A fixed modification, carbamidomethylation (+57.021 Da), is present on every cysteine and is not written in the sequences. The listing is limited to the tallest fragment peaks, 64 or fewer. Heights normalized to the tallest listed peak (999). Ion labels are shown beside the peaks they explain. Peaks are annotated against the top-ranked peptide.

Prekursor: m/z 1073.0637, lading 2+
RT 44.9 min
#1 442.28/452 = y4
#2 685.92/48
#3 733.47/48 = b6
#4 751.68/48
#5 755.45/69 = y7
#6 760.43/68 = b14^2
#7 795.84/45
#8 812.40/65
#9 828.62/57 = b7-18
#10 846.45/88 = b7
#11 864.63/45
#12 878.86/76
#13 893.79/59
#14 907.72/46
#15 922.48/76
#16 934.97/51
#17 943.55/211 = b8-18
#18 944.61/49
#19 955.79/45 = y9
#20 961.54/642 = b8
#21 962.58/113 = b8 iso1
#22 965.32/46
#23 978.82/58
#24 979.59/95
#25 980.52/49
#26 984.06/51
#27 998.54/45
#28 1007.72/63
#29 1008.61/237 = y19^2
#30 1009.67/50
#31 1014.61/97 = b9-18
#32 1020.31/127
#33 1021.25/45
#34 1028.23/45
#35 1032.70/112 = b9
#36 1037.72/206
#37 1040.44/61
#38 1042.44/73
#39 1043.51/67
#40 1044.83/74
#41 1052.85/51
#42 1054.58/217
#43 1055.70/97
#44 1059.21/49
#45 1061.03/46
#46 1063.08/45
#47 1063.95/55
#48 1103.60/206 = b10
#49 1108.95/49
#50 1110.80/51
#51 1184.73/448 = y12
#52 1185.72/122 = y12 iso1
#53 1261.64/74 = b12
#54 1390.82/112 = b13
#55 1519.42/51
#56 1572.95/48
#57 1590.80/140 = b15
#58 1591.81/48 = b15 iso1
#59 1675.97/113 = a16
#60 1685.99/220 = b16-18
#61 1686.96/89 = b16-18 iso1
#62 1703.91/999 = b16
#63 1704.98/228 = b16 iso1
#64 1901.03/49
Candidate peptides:
1) EGYRNILDAASAEEAIPVVK, probability 99%
Molecular formula: C94H153N25O32
Monoisotopic mass: 2144.1113 Da
Error: +0.7 ppm
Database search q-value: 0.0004
Species: Bacillus subtilis
Neutral mass: 2144.113 Da
Order not shown by the fragments: G2-I6, P17-K20

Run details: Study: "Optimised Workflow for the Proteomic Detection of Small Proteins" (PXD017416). The biological source of the sample is Bacillus subtilis subsp. subtilis str. 168. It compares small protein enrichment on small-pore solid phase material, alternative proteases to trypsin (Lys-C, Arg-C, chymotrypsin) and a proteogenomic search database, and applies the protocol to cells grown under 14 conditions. Protein cleavage by trypsin. The fragmentation method was CID. Fragment m/z values are accurate only to about 0.5.